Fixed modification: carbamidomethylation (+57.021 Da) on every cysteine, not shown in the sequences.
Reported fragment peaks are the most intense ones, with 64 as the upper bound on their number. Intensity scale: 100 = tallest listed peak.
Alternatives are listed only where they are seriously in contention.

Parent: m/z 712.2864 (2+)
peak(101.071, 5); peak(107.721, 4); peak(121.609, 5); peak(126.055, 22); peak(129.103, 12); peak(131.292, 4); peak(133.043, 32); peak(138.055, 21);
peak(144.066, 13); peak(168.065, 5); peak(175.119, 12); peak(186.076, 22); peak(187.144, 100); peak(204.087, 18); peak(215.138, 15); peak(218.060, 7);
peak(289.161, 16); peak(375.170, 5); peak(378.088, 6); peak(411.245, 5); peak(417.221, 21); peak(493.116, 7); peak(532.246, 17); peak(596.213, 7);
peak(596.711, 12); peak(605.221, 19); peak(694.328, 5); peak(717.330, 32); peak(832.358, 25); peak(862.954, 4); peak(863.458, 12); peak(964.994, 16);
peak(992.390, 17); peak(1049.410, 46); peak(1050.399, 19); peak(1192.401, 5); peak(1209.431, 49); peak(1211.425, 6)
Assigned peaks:
- 101.07: Imm-Q
- 133.04: Imm-C(cam)
- 175.12: y1
- 187.14: a2
- 215.14: b2
- 218.06: int. CG
- 289.16: y3
- 375.17: b3
- 378.09: int. CGC
- 417.22: y4
- 493.12: int. CGCD
- 532.25: y5
- 596.21: y11-H2O++
- 596.71: y11-NH3++
- 605.22: y11++
- 717.33: y7
- 832.36: y8
- 992.39: y9
- 1049.41: y10
- 1192.40: y11-NH3
- 1209.43: y11
Likeliest peptide: TICGCDGQDQGGR
Confidence: 99%
Modified residues: only the fixed ones
Molecular formula: C52H86N20O23S2
Calculated monoisotopic mass: 1422.5616 Da
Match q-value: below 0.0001
Residues the ladder does not order: T1-I2, G7-Q8

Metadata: The origin of the sample is Nasonia vitripennis. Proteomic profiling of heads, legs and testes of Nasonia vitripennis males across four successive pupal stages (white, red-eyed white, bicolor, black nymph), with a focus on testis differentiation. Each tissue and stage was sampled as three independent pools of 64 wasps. The protease here was trypsin. Acquisition was done on Q Exactive HF.